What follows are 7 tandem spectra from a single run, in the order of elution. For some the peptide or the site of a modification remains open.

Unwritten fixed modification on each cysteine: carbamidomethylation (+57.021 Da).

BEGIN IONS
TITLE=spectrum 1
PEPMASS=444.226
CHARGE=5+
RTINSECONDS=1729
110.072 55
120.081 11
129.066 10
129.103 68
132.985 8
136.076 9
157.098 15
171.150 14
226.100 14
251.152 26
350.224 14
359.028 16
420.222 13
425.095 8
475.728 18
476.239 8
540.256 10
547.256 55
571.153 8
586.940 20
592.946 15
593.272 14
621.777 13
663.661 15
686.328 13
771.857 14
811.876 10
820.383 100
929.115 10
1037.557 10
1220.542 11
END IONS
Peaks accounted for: 420.222 -> y4; 475.728 -> y8²⁺; 540.256 -> y9²⁺ +E; 621.777 -> y10²⁺ +Y; 771.857 -> y13²⁺ +GDK; 820.383 -> y14²⁺ +P; 547.256 -> y14³⁺; 592.946 -> y15³⁺ +H; 663.661 -> y17³⁺ +VL; 129.066 -> b2 +AG; 811.876 -> y14-NH3²⁺; 129.103 -> internal-GV-CO; 157.098 -> internal-GV; 251.152 -> internal-LH; 110.072 -> imm(H); 136.076 -> imm(Y)
Match: AGVVLHPGDKYEMRQDGTSR at M+1
Posterior probability: 0.90

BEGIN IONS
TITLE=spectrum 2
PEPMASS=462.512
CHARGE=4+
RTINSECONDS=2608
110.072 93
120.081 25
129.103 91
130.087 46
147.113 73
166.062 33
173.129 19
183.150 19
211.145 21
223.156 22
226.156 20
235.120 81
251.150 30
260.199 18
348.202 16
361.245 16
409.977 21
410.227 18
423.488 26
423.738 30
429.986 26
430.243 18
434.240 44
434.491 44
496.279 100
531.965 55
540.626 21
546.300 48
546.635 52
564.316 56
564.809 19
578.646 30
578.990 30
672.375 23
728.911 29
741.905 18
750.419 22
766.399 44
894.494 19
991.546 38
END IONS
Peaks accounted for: 147.113 -> y1 +K; 260.199 -> y2 +L; 361.245 -> y3 +T; 766.399 -> y6 +FEE; 894.494 -> y7 +K; 991.546 -> y8 +P; 496.279 -> y8²⁺; 564.809 -> y9²⁺ +H; 750.419 -> y12²⁺ +LSK(+43.01); 546.300 -> y13³⁺ +H; 409.977 -> y13⁴⁺; 578.646 -> y14³⁺ +P; 434.240 -> y14⁴⁺; 211.145 -> b2 +LP; 348.202 -> b3 +H; 129.103 -> y1-H2O; 130.087 -> y1-NH3; 741.905 -> y12-NH3²⁺; 183.150 -> a2; 223.156 -> internal-HL-CO; 226.156 -> internal-PK; 235.120 -> internal-PH; 251.150 -> internal-HL; 110.072 -> imm(H); 120.081 -> imm(F); 410.227 -> y13⁴⁺ iso1; 434.491 -> y14⁴⁺ iso1; 546.635 -> y13³⁺ iso1
Match: LPHLSK(+43.01)HPKFEETLK
Posterior probability: 0.80

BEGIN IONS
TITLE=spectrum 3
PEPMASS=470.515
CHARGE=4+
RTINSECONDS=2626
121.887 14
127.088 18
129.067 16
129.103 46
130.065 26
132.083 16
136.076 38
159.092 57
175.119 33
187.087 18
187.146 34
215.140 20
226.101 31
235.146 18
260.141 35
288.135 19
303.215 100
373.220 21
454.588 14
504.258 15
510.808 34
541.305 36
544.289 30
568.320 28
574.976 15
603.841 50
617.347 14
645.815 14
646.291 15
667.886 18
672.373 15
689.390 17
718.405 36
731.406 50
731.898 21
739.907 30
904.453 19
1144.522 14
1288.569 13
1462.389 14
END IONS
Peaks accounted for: 175.119 -> y1 +R; 303.215 -> y2 +K; 510.808 -> y8²⁺; 568.320 -> y9²⁺ +D; 603.841 -> y10²⁺ +A; 689.390 -> y11²⁺ +K(+43.01); 739.907 -> y12²⁺ +T; 215.140 -> b2 +IT; 731.406 -> b12²⁺; 187.146 -> a2; 373.220 -> a3; 260.141 -> internal-TW-CO; 288.135 -> internal-TW; 159.092 -> imm(W)
Match: ITWTK(+43.01)ADHVLRPDKR
Posterior probability: 0.85

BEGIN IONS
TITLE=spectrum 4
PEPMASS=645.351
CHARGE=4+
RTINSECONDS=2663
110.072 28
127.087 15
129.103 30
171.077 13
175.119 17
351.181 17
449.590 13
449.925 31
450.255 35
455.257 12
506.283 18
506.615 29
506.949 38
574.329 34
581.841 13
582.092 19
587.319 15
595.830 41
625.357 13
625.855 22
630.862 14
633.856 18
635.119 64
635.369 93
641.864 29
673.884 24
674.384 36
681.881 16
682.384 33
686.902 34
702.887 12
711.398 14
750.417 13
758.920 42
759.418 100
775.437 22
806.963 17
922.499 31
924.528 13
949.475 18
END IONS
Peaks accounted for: 175.119 -> y1 +R; 450.255 -> y9²⁺; 625.357 -> y13²⁺; 673.884 -> y14²⁺ +P; 449.590 -> y14³⁺; 758.920 -> y16²⁺ +P(+15.99)G; 506.283 -> y16³⁺; 949.475 -> b11; 750.417 -> y16-NH3²⁺; 129.103 -> a2; 506.615 -> y16³⁺ iso1; 506.949 -> y16³⁺ iso2; 674.384 -> y14²⁺ iso1
Match: VGPP(+15.99)GPSGNIGLP(+15.99)GPPGPVGKEGAKGPR
Posterior probability: 0.30

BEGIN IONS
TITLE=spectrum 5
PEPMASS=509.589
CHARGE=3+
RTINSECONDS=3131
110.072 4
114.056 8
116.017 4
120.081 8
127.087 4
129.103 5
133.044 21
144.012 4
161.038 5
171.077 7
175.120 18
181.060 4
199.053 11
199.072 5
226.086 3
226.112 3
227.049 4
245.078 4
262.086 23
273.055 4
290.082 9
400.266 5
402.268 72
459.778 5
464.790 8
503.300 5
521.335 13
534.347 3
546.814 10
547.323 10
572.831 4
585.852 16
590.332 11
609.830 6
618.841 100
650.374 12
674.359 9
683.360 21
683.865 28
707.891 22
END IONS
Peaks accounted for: 175.120 -> y1 +R; 503.300 -> y4 +EKA; 650.374 -> y5 +F; 618.841 -> y10²⁺; 683.360 -> y11²⁺ +E; 290.082 -> b2 +CE; 609.830 -> y10-H2O²⁺; 674.359 -> y11-H2O²⁺; 133.044 -> a1; 262.086 -> a2; 120.081 -> imm(F); 683.865 -> y11²⁺ iso1
Match: CETKEIDFEKAR at M+1
Posterior probability: 0.60

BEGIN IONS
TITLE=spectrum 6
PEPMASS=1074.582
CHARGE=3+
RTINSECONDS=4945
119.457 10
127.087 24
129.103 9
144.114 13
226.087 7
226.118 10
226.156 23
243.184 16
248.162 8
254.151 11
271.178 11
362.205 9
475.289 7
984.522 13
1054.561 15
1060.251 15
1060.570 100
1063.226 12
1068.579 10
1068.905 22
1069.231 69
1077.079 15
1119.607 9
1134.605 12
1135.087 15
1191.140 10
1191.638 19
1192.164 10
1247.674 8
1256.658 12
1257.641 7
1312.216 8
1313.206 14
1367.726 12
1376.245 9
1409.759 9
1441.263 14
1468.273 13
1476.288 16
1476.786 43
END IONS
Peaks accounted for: 248.162 -> y2 +TK; 362.205 -> y3 +N; 475.289 -> y4 +I; 1119.607 -> y10; 1256.658 -> y11 +H; 1077.079 -> y19²⁺; 1134.605 -> y20²⁺ +D; 1191.140 -> y21²⁺ +L; 1247.674 -> y22²⁺ +L; 1312.216 -> y23²⁺ +E; 1376.245 -> y24²⁺ +Q; 1476.288 -> y26²⁺ +AE; 984.522 -> y26³⁺; 271.178 -> b2 +K(+43.01)V; 129.103 -> y1-H2O; 1367.726 -> y24-NH3²⁺; 254.151 -> b2-NH3; 127.087 -> b2-H2O²⁺; 144.114 -> a1; 243.184 -> a2; 1068.579 -> p-H2O³⁺; 1068.905 -> p-NH3³⁺; 1069.231 -> p-NH3³⁺ iso1; 1191.638 -> y21²⁺ iso1; 1476.786 -> y26²⁺ iso1
Match: K(+43.01)VAEQELLDASERVQLLHTQNTSLINTK
Posterior probability: 0.40

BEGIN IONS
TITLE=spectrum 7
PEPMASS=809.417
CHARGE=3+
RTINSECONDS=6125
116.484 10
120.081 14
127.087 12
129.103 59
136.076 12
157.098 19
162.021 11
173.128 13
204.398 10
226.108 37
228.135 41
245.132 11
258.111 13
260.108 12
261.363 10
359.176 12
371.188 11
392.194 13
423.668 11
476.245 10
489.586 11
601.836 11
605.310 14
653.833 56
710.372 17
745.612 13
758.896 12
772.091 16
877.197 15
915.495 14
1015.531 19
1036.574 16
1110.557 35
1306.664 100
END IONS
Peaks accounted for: 1110.557 -> y10; 605.310 -> y11²⁺ +V; 1306.664 -> y12 +P; 653.833 -> y12²⁺; 710.372 -> y13²⁺ +L; 157.098 -> b1 +(+43.01)-L; 228.135 -> b2 +A; 359.176 -> b3 +M; 129.103 -> a1; 245.132 -> internal-MI; 258.111 -> internal-QE; 260.108 -> internal-MQ; 120.081 -> imm(F)
Match: (+43.01)-LAMQEFMILPVGASNFKEAMR
Posterior probability: 0.40

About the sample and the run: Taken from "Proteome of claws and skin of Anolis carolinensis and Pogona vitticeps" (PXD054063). Species listed for the study: Anolis carolinensis and Pogona vitticeps. The study tests whether genes linked to claws (hair keratin homologs and epidermal differentiation complex genes EDYM1 and EDCCs) are expressed as proteins in lizard claws. Claws or claw-bearing toes and skin of the green anole and bearded dragon were compared by shotgun proteomics. Recorded for this sample: material: back skin. Proteolytic enzyme: trypsin. Acquisition: HCD on Orbitrap Exploris 480.